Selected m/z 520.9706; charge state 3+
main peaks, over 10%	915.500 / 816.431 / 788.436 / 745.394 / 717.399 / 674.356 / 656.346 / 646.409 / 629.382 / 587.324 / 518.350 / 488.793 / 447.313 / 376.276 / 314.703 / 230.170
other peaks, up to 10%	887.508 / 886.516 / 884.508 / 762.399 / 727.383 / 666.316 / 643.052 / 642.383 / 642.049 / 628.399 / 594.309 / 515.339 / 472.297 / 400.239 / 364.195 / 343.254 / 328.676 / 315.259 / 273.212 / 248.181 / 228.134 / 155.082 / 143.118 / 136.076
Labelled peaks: 376.28 y1+ | 447.31 y2+ | 518.35 y3+ | 646.41 y4+ | 343.25 b1+ | 472.30 b2+ | 587.32 b3+ | 674.36 b4+ | 745.39 b5+ | 816.43 b6+ | 915.50 b7+ | 628.40 y4-H2O+ | 629.38 y4-NH3+ | 656.35 b4-H2O+ | 727.38 b5-H2O+ | 315.26 a1+ | 717.40 a5+ | 788.44 a6+ | 887.51 a7+ | 228.13 int VQ | 230.17 cleaved tag
Best match: (tmt)-LEDSAAVQAAK(tmt)
Est. probability: 99%
Other possibilities: none close
PTMs: a TMT 6/10/11-plex tag on the N-terminus and a TMT 6/10/11-plex tag on K11
Molecular formula: C62[13C]8H119N15[15N]2O22
Intensity explained: 85%
Backbone bonds with an ion: 10 of 10
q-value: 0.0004
Source protein: Cuticular protein 57A, isoform A (Cpr57A, Q7K5J8)
Organism: Drosophila melanogaster
Measured neutral mass: 1559.890 Da

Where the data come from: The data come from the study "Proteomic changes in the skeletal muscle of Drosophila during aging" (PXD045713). The sample is from Drosophila melanogaster. The peptides come from proteins digested with trypsin. The spectra come from Orbitrap Fusion, and fragmentation was by HCD.